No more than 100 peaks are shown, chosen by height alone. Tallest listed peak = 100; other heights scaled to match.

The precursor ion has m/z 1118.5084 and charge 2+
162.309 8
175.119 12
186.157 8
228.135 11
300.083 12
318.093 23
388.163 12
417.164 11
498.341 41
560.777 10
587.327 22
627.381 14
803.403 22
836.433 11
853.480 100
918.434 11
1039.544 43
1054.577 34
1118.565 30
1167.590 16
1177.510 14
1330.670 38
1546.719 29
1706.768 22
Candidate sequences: {"DSDVLC(cam)SEYQGEPEEPIIR": "99%"}
Precursor error: +0.9 ppm | Bond coverage: 11 of 18 | Measured neutral mass: 2235.002 Da | Cleavage: one end was not made by the enzyme | Order taken from the database: D1-D3, S7-E8, G11-E12, P13-E14, P16-I18
Fragment ions: 175.119 is y1 | 300.083 is b3-H2O | 318.093 is b3 | 417.164 is b4 | 498.341 is y4 | 627.381 is y5 | 853.480 is y7 | 1039.544 is y9 | 1167.590 is y10 | 1330.670 is y11 | 1546.719 is y13 | 1706.768 is y14

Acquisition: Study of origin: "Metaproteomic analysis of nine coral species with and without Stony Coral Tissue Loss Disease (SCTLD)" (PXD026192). Sample details: organism: Diploria labyrinthiformis; material: coral nubbin (tissue with skeleton). The digestion used trypsin. For these measurements the instrument was Orbitrap Fusion Lumos.